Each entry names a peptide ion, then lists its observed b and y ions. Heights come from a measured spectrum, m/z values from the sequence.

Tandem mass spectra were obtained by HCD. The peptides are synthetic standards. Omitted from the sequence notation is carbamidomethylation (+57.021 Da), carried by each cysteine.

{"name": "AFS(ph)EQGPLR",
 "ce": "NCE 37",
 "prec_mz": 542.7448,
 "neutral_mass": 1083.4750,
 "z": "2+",
 "data": [[175.119, 300, "y1"], [219.113, 150, "b2"], [285.672, 30, "y5^2"], [288.203, 40, "y2"], [385.256, 200, "y3"], [386.111, 30, "b3"], [442.277, 1000, "y4"], [570.336, 620, "y5"], [699.378, 260, "y6"], [866.377, 70, "y7"]]}

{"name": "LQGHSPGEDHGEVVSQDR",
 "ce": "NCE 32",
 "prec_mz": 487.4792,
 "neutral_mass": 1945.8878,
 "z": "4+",
 "data": [[175.119, 230, "y1"], [218.619, 30, "b4^2"], [242.150, 90, "b2"], [253.122, 50, "y4^2"], [262.135, 40, "b5^2"], [290.146, 100, "y2"], [415.515, 110, "b12^3"], [418.204, 170, "y3"], [436.230, 90, "b4"], [475.552, 90, "y13^3"], [505.237, 1000, "y4"], [513.752, 100, "y9^2"], [523.262, 50, "b5"], [529.736, 30, "b10^2"], [550.249, 70, "y15^3"], [558.247, 100, "b11^2"], [569.256, 120, "y16^3"], [571.265, 60, "y10^2"], [604.305, 380, "y5"], [611.942, 60, "y17^3"], [622.768, 570, "b12^2"], [635.787, 10, "y11^2"], [664.297, 190, "y12^2"], [672.302, 340, "b13^2"], [703.373, 210, "y6"], [712.824, 510, "y13^2"], [721.837, 20, "b14^2"], [756.340, 260, "y14^2"], [806.379, 10, "b8"], [824.869, 10, "y15^2"], [832.416, 80, "y7"], [889.437, 240, "y8"], [921.406, 30, "b9"], [1026.496, 40, "y9"]]}

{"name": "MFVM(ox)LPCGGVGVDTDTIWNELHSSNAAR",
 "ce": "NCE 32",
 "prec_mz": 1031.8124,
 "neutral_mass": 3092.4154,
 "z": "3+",
 "data": [[175.119, 349, "y1"], [246.156, 47, "y2"], [279.116, 907, "b2"], [317.193, 93, "y3"], [378.185, 907, "b3"], [431.236, 70, "y4"], [518.268, 326, "y5"], [525.220, 907, "b4"], [605.300, 860, "y6"], [638.304, 186, "b5"], [642.808, 93, "y11^2"], [742.359, 1000, "y7"], [855.443, 488, "y8"], [915.424, 93, "y16^2"], [984.486, 279, "y9"], [993.469, 233, "y18^2"], [1098.529, 604, "y10"], [1100.025, 163, "y21^2"], [1180.040, 93, "y22^2"], [1228.567, 1000, "y23^2"], [1284.608, 674, "y11"], [1358.626, 70, "y25^2"], [1397.692, 93, "y12"], [1498.740, 209, "y13"], [1829.841, 70, "y16"]]}

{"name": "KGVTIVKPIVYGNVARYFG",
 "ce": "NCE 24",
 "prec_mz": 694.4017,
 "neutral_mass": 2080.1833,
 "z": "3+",
 "data": [[186.124, 140, "b2"], [223.108, 190, "y2"], [285.192, 170, "b3"], [386.171, 80, "y3"], [386.240, 80, "b4"], [412.274, 190, "b8^2"], [468.816, 500, "b9^2"], [499.324, 220, "b5"], [518.350, 1000, "b10^2"], [523.756, 190, "y9^2"], [542.272, 140, "y4"], [573.291, 80, "y10^2"], [598.392, 610, "b6"], [599.882, 590, "b11^2"], [613.309, 800, "y5"], [628.392, 260, "b12^2"], [678.359, 300, "y12^2"], [712.378, 230, "y6"], [726.487, 280, "b7"], [734.948, 450, "b14^2"], [742.406, 120, "y13^2"], [791.941, 120, "y14^2"], [826.421, 340, "y7"], [848.517, 140, "b16^2"], [883.442, 1000, "y8"], [899.007, 310, "y16^2"], [930.049, 210, "b17^2"], [936.624, 80, "b9"], [977.051, 590, "y18^2"], [1035.693, 140, "b10"], [1046.505, 920, "y9"], [1145.574, 280, "y10"], [1355.711, 140, "y12"]]}

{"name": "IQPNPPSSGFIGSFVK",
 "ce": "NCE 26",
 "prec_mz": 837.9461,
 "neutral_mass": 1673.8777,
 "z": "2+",
 "data": [[147.113, 10, "y1"], [242.150, 170, "b2"], [453.246, 20, "b4"], [537.303, 20, "y5"], [563.301, 10, "y11^2"], [611.827, 1000, "y12^2"], [650.387, 20, "y6"], [668.848, 30, "y13^2"], [717.375, 850, "y14^2"], [781.404, 30, "y15^2"], [854.477, 20, "y8"], [941.509, 20, "y9"], [1028.541, 20, "y10"], [1125.594, 90, "y11"], [1222.647, 320, "y12"], [1336.690, 10, "y13"], [1433.742, 160, "y14"]]}

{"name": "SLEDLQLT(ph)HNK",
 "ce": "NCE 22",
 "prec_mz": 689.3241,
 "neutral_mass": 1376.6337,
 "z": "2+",
 "data": [[147.113, 170, "y1"], [201.123, 650, "b2"], [261.156, 300, "y2"], [330.166, 240, "b3"], [398.215, 230, "y3"], [445.193, 490, "b4"], [524.745, 220, "y8^2"], [558.277, 300, "b5"], [579.229, 280, "y4"], [589.266, 1000, "y9^2"], [645.808, 150, "y10^2"], [686.336, 330, "b6"], [692.313, 410, "y5"], [799.420, 260, "b7"], [820.371, 230, "y6"], [933.455, 500, "y7"], [1048.482, 460, "y8"], [1117.493, 130, "b9"], [1177.525, 400, "y9"], [1231.535, 130, "b10"]]}

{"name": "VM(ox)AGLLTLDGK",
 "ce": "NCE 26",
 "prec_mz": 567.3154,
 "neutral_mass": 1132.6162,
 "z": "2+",
 "data": [[147.113, 10, "y1"], [204.134, 110, "y2"], [247.111, 450, "b2"], [318.148, 160, "b3"], [319.161, 90, "y3"], [375.170, 50, "b4"], [432.245, 70, "y4"], [488.254, 70, "b5"], [517.781, 290, "y10^2"], [533.293, 160, "y5"], [601.338, 30, "b6"], [646.377, 200, "y6"], [702.385, 10, "b7"], [759.461, 70, "y7"], [816.483, 280, "y8"], [887.520, 1000, "y9"], [930.496, 20, "b9"], [1034.555, 70, "y10"]]}

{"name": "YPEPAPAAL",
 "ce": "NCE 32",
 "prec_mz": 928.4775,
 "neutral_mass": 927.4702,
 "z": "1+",
 "data": [[203.139, 50, "y2"], [261.123, 150, "b2"], [371.229, 1000, "y4"], [390.166, 200, "b3"], [442.266, 70, "y5"], [539.319, 470, "y6"], [558.256, 380, "b5"], [668.361, 40, "y7"], [726.346, 70, "b7"], [765.414, 100, "y8"], [797.383, 90, "b8"]]}

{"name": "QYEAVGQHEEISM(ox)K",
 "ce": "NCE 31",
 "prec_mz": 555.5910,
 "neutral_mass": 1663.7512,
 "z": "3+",
 "data": [[147.113, 160, "y1"], [292.129, 60, "b2"], [294.148, 60, "y2"], [381.180, 160, "y3"], [421.172, 30, "b3"], [445.208, 310, "y7^2"], [494.264, 90, "y4"], [509.237, 30, "y8^2"], [537.748, 1000, "y9^2"], [587.282, 430, "y10^2"], [622.801, 500, "y11^2"], [623.307, 390, "y5"], [687.322, 310, "y12^2"], [752.349, 140, "y6"], [759.830, 20, "b13^2"], [768.854, 70, "y13^2"], [889.408, 130, "y7"], [1074.488, 60, "y9"]]}